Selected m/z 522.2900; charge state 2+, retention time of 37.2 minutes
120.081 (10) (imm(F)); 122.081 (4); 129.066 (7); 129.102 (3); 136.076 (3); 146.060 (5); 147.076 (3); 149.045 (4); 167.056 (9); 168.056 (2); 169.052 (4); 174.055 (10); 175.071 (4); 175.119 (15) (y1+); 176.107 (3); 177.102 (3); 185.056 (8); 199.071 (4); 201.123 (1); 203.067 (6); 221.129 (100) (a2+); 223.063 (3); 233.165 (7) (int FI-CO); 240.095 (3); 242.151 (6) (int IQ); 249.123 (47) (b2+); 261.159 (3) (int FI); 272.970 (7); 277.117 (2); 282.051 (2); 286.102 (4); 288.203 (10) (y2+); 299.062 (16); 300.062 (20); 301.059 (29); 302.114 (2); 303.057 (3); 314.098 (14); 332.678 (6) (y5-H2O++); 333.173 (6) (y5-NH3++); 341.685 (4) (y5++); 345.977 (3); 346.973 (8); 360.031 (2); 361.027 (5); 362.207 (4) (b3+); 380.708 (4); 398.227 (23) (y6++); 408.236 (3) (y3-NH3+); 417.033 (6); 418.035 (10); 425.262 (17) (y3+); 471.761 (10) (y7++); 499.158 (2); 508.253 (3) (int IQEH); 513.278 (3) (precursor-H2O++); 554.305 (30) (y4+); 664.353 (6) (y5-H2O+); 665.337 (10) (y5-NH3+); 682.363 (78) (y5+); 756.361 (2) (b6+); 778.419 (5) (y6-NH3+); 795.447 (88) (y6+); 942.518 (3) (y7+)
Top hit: TFIQEHLR
ID confidence: fairly high
Other possibilities: nothing close
Mods: none
Precursor mass error: +9.1 ppm
Intensity explained: 69%
Backbone bonds with an ion: 7 of 7
Protein: CD151 antigen (CD151, P48509)
Taxon: Homo sapiens
Measured neutral mass: 1042.565 Da
Residues the ladder does not order: none

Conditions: The sample derives from Homo sapiens. The method of fragmentation was HCD.